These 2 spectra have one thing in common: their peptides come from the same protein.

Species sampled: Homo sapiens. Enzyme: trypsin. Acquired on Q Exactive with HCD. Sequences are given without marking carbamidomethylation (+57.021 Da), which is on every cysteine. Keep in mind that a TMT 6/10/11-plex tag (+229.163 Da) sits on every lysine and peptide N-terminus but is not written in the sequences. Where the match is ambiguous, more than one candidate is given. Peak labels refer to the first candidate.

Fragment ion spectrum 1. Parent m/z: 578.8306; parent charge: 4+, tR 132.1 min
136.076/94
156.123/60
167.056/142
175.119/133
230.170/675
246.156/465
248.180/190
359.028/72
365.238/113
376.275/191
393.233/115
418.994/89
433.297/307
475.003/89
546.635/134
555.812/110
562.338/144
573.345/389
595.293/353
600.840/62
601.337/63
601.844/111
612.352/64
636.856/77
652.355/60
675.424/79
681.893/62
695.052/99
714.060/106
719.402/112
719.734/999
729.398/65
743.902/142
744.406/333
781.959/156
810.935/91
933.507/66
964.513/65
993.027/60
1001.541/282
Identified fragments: 376.275 is y1 +K; 433.297 is y2 +G; 562.338 is y3 +E; 675.424 is y4 +I; 933.507 is y6 +EE; 601.844 is y8^2+ +LR; 573.345 is y11^3+ +ASK; 393.233 is b1 +Y; 595.293 is b3 +SD; 555.812 is b6^2+ +ASK; 612.352 is b7^2+ +L; 546.635 is b10^3+ +REE; 681.893 is b8-17^2+; 810.935 is b10-17^2+; 365.238 is a1; 136.076 is imm Y; 230.170 is whole tag
Match: YSDASKLREEIEGK, firm, 99%

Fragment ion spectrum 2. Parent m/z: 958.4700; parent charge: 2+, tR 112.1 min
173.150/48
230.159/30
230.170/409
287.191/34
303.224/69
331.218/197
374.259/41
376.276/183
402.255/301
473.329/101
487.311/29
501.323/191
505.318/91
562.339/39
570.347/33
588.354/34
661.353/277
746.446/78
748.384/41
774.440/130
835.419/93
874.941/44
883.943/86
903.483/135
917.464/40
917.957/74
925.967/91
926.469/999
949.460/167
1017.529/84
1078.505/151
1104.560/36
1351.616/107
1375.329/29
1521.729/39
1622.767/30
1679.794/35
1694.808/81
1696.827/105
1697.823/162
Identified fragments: 376.276 is y1 +K; 505.318 is y2 +E; 331.218 is b1 +T; 402.255 is b2 +A; 501.323 is b3 +V; 661.353 is b4 +C; 774.440 is b5 +I; 903.483 is b6 +E; 1017.529 is b7 +N; 1104.560 is b8 +S; 487.311 is y2-18; 588.354 is y3-64; 748.384 is y4-64; 835.419 is y5-64; 1078.505 is y7-64; 1351.616 is y9-64; 1521.729 is y11-64; 303.224 is a1; 374.259 is a2; 473.329 is a3; 746.446 is a5; 926.469 is precursor-64^2+; 949.460 is precursor-18^2+; 230.170 is whole tag
Match: TAVCIENSCM(+15.99)EK, firm, 99%

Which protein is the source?
Periostin (POSTN, Q15063).

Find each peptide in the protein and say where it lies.
YSDASKLREEIEGK (116-129), TAVCIENSCMEK (464-475).

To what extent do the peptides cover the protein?
A total of 26 of 836 residues (3%).